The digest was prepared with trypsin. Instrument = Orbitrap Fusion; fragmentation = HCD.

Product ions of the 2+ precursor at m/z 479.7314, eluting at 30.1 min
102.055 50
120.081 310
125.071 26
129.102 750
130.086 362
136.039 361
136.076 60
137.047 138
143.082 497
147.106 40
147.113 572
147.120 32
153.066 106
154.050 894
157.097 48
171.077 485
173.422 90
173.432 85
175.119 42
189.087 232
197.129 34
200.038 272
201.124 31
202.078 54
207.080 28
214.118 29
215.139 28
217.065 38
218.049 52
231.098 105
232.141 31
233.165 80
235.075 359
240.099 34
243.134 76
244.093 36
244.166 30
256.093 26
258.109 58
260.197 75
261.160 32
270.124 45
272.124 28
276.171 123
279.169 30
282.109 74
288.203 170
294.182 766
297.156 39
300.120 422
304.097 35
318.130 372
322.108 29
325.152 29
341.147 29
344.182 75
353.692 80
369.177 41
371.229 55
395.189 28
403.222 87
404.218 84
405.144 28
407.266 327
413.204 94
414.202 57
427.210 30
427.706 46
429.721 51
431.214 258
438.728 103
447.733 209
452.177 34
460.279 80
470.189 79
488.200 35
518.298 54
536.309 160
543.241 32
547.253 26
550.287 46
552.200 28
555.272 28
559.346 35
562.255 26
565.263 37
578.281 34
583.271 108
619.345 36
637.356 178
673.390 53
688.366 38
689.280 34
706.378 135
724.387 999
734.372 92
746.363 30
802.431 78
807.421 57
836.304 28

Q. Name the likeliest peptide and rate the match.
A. SM[+15.9949]STELFK
Certainty: 99%
Runners-up: none

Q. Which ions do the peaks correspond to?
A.
  724.387 y6
  294.182 y2
  129.102 y1-H2O
  147.113 y1
  171.077 b2-CH4SO
  300.120 internal STE-H2O
  318.130 internal STE
  130.086 y1-NH3
  235.075 b2
  407.266 y3
  120.081 immonium F
  431.214 internal STEL
  447.733 p-CH4SO++
  637.356 y5
  536.309 y4
  706.378 y6-H2O
  276.171 y2-H2O
  353.692 y6-H2O++
  344.182 internal TEL
  258.109 b3-CH4SO
  807.421 y7-CH4SO
  518.298 y4-H2O
  102.055 immonium E
  427.706 y7-NH3++
  217.065 b2-H2O
  619.345 y5-H2O
  488.200 b5-CH4SO
  304.097 b3-H2O
  427.210 y7-H2O++
  322.108 b3
  207.080 a2
  405.144 b4-H2O
  552.200 b5